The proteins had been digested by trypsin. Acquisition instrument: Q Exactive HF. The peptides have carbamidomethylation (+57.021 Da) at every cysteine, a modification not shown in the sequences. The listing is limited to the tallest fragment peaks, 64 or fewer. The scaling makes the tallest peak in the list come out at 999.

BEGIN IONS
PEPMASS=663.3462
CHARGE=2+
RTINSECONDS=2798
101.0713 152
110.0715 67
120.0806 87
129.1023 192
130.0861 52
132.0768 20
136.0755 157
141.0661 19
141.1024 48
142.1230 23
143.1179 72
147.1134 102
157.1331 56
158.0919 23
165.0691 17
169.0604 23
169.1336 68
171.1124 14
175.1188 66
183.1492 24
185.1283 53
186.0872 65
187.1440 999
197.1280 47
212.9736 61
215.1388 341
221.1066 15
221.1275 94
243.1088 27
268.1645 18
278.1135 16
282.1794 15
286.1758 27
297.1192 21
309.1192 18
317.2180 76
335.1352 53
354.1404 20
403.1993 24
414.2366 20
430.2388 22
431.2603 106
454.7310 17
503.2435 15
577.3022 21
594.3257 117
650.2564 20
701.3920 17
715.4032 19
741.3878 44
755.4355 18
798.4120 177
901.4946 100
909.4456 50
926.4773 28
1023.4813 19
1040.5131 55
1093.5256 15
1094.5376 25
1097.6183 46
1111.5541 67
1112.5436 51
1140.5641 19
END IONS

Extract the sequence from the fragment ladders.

Neutral mass 1324.678 Da (precursor m/z 663.3462, 2+).

y series | from C-terminus | start H2O + H+ (19.018):
y1 147.1134: +128.0956 = K
y3 317.2180: +170.1046 = a gap (could be A + V, or G + L/I, in either order)
y4 431.2603: +114.0423 = N
y5 594.3257: +163.0654 = Y
y6 741.3878: +147.0621 = F
y7 798.4120: +57.0242 = G
y8 926.4773: +128.0653 = Q
y9 1040.5131: +114.0358 = N
y10 1111.5541: +71.0410 = A
Gap from the last y ion to MH+: 214.13 = a gap (could be L/I + T, in either order)

The b series is read from the N-terminus and starts from a proton (1.007):
b2 215.1388: +214.1315 = a gap (could be L/I + T, in either order)
b3 286.1758: +71.0370 = A

So far the sequence reads [gap 214.1315]ANQGFYN[gap 170.1046]K, with masses in place of the unread parts.

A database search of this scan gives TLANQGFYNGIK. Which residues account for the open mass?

214.1315 Da is TL, whose residues add up to 214.132.
170.1046 Da is GI, whose residues add up to 170.106.
The whole peptide comes to 1324.678 Da, against 1324.678 measured.

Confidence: 99%
What each peak is: 147.11 = y1 +K, 317.22 = y3 +GI, 431.26 = y4 +N, 594.33 = y5 +Y, 741.39 = y6 +F, 798.41 = y7 +G, 926.48 = y8 +Q, 1040.51 = y9 +N, 1111.55 = y10 +A, 215.14 = b2 +TL, 286.18 = b3 +A, 129.10 = y1-H2O, 130.09 = y1-NH3, 414.24 = y4-NH3, 577.30 = y5-NH3, 909.45 = y8-NH3, 1023.48 = y9-NH3, 1094.54 = y10-NH3, 197.13 = b2-H2O, 268.16 = b3-H2O, 187.14 = a2, 143.12 = int. GI-CO, 157.13 = int. LA-CO, 158.09 = int. AN-CO, 171.11 = int. GI, 185.13 = int. LA, 186.09 = int. AN, 243.11 = int. NQ, 278.11 = int. YN, 335.14 = int. YNG, 101.07 = imm. Q, 120.08 = imm. F, 136.08 = imm. Y